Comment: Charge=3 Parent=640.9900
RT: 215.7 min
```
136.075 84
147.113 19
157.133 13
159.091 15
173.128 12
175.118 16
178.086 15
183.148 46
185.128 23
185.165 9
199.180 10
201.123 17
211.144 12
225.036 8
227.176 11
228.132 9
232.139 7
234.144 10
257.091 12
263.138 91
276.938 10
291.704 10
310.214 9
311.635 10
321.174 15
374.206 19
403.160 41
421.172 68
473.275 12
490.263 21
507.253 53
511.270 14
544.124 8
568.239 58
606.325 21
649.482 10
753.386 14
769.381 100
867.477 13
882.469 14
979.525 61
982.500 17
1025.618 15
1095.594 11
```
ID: [Acetyl]-YSQFINFPIYVWSSK [0.99]
Chemical formula: C95H129N19O24
Theoretical neutral mass: 1919.9458 Da
Precursor error: +1.2 ppm
Share of listed intensity explained: 74%
Cleavages seen: 10 of 14
Source protein: Endoplasmin (HSP90B1, P14625)
Stretches of unproven order: Y1-Q3, I5-F7
Annotation:
immonium Y 136.075
y1+ 147.113
immonium W 159.091
a1+ 178.086
int. PI-CO 183.148
int. PI 211.144
int. IN 228.132
y2+ 234.144
int. YV 263.138
y3+ 321.174
int. PIY 374.206
b3-H2O+ 403.160
b3+ 421.172
int. PIYV 473.275
y8++ 490.263
y4+ 507.253
b4+ 568.239
y5+ 606.325
y6+ 769.381
y7+ 882.469
y8+ 979.525

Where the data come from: The sample analysed here came from Homo sapiens. The sample was digested using trypsin. Peptides were fragmented with HCD.